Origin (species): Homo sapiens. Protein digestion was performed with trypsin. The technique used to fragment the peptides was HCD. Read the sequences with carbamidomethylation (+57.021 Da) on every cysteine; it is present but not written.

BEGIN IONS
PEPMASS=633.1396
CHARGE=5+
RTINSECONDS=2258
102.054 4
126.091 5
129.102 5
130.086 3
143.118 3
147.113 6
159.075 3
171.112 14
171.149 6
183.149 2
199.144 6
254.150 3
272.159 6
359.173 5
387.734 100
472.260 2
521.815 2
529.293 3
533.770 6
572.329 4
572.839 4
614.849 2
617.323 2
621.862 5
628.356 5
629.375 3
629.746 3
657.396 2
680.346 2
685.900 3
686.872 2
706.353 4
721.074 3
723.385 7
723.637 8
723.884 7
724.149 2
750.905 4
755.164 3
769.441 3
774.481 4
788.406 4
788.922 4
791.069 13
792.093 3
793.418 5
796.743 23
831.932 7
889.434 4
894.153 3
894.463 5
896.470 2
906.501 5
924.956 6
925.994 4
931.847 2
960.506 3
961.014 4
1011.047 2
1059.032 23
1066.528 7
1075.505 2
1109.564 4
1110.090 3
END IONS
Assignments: y7(2+) at 387.734; b23(3+) at 796.743; b21(2+) at 1059.032; b1 at 171.112; y16(2+) at 831.932; y1 at 147.113; b2 at 272.159; y18(2+) at 924.956; b11(2+) at 621.862; y1-H2O at 129.102; int(PRGFAV) at 628.356; y15(2+) at 788.406; y14-H2O(2+) at 750.905; b10(2+) at 572.329; y10(2+) at 572.839; Imm-E at 102.054; a1 at 143.118; int(SA) at 159.075; b2-H2O at 254.150; y1-NH3 at 130.086; b13(2+) at 685.900; y11-NH3(2+) at 614.849
Peptide matches:
  (ac)-KTPIAVRFSTVAGESGSADTVRDPRGFAVK	probable
Mods: acetylation on the N-terminus | Molecular formula: C138H225N41O44 | Precursor error: -0.4 ppm | Matched intensity: 58% | Bonds covered: 12 of 29 | Stretches of unproven order: P3-T10, G16-T20, R22-D23, P24-V29